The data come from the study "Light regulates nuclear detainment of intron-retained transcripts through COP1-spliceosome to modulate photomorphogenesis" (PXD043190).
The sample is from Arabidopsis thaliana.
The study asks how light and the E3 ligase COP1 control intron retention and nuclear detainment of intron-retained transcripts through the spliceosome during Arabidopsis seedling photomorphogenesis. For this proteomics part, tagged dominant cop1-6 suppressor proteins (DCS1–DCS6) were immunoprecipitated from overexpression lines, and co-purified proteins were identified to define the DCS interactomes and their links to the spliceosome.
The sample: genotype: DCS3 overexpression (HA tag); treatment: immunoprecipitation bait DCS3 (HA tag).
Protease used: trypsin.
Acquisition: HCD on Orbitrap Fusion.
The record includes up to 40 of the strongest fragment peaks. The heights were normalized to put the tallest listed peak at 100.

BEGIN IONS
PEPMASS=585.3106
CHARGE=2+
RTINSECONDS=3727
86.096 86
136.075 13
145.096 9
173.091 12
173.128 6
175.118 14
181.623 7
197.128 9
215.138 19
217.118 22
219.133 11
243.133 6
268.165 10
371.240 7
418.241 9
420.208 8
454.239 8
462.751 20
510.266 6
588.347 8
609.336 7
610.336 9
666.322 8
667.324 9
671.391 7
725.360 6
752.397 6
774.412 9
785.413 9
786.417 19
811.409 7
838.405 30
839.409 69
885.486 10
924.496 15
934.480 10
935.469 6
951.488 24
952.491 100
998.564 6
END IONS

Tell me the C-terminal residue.
Serine, i.e. S.

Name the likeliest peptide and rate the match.
TALSHVDNLIS
Confidence: high
Competing matches: nothing close

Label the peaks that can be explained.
{"219.133": "y2+ +IS", "173.091": "b2+ +TA", "510.266": "b5+ +LSH", "609.336": "b6+ +V", "838.405": "b8+ +DN", "951.488": "b9+ +L", "268.165": "b3-H2O+", "145.096": "a2+", "86.096": "imm(L/I)"}

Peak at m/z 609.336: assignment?
Peak at m/z 609.336, assigned b6+: the first 6 residues (TALSHV), charge 1+.

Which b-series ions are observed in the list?
b2, b5, b6, b8 and b9.